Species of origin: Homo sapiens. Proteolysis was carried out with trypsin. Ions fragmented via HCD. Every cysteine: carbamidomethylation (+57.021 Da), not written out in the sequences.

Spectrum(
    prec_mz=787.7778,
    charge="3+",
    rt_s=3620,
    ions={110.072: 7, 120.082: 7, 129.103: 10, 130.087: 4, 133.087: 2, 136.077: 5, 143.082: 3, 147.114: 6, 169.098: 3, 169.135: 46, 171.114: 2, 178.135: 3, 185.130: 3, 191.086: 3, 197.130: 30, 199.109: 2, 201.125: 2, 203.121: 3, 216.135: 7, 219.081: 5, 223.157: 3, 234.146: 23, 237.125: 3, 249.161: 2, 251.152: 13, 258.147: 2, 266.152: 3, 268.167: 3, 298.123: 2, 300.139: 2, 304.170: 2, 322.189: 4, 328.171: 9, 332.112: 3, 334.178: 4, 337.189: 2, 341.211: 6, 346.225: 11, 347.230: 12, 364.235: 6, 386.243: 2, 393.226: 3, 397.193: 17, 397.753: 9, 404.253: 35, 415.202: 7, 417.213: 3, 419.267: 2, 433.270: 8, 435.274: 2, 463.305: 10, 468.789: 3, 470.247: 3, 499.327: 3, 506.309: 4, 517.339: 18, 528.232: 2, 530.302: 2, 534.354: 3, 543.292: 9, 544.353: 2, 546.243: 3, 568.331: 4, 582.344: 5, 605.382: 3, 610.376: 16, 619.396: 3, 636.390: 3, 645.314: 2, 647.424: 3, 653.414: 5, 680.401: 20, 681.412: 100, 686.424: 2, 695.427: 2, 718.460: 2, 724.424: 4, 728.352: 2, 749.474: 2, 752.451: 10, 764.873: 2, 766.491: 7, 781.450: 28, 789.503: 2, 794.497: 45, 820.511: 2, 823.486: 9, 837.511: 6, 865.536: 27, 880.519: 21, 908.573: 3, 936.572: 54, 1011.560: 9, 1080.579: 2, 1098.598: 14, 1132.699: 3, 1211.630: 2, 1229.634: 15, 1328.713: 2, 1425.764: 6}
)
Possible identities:
1. HLLVFALAAPVMSMVTYLGLSK - high, 99%
Elemental formula: C111H181N25O27S2
Calculated mass: 2360.3000 Da
Precursor mass error: +4.9 ppm
Bond coverage: 20 of 21
Source protein: Zinc transporter ZIP9 (SLC39A9, Q9NUM3)
Organism: Homo sapiens
Measured neutral mass: 2360.312 Da
Order taken from the database: H1-L2
Peaks accounted for:
mz,ion
110.07,immonium H
120.08,immonium F
129.10,y1-18
130.09,y1-17
136.08,immonium Y
143.08,internal-AA
147.11,y1
169.10,internal-AP
169.14,internal-PV-28
171.11,internal-LG
185.13,internal-AL
191.09,internal-MS-28
197.13,internal-PV
201.13,internal-VT
216.14,y2-18
219.08,internal-MS
223.16,a2
234.15,y2
251.15,b2
258.15,internal-GLS
268.17,internal-APV
328.17,internal-PVM
334.18,internal-YLG
341.21,b6^2+
346.23,b3-18
347.23,y3
364.24,b3
386.24,y4-18
397.75,b7^2+
404.25,y4
415.20,internal-PVMS
433.27,b8^2+
463.31,b4
468.79,b9^2+
499.33,y5-18
517.34,y5
546.24,internal-PVMSM
610.38,b5
645.31,internal-PVMSMV
653.41,a6
680.40,y6
681.41,b6
781.45,y7
794.50,b7
865.54,b8
880.52,y8
908.57,a9
936.57,b9
1011.56,y9
1080.58,y10-18
1098.60,y10
1132.70,b11
1211.63,y11-18
1229.63,y11
1328.71,y12
1425.76,y13